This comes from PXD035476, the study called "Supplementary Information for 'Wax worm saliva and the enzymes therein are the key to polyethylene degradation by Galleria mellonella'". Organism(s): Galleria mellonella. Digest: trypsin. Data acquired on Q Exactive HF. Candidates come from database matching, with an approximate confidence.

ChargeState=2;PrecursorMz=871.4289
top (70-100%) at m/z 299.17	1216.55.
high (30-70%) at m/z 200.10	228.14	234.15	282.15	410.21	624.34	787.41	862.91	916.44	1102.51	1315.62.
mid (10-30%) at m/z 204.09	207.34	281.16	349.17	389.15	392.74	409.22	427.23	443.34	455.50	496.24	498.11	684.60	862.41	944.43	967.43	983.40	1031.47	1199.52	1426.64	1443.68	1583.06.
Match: QAVQVNAN[+0.9840]EYKFDSK, very strong, 99%
Modifications: deamidation on N8; Elemental formula: C76H116N20O27; Error: +6.5 ppm; Explained intensity: 81%; Source protein: Apolipophorin isoform X1 (LOC113521068, A0A6J1X726); Protein positions: 1736-1750; Protein's organism: Galleria mellonella; Precursor neutral mass: 1740.843 Da; Order not shown by the fragments: Q1-A2, S14-K15
Assignments: 200.10 (b(2)); 228.14 (VQ internal); 234.15 (y(2)); 281.16 (b(3)-H2O); 282.15 (b(3)-NH3); 299.17 (b(3)); 349.17 (y(3)); 409.22 (b(4)-H2O); 410.21 (b(4)-NH3); 427.23 (b(4)); 496.24 (y(4)); 624.34 (y(5)); 787.41 (y(6)); 862.41 (parent-H2O^2); 862.91 (parent-NH3^2); 916.44 (y(7)); 1031.47 (y(8)); 1102.51 (y(9)); 1199.52 (y(10)-NH3); 1216.55 (y(10)); 1315.62 (y(11)); 1426.64 (y(12)-NH3); 1443.68 (y(12))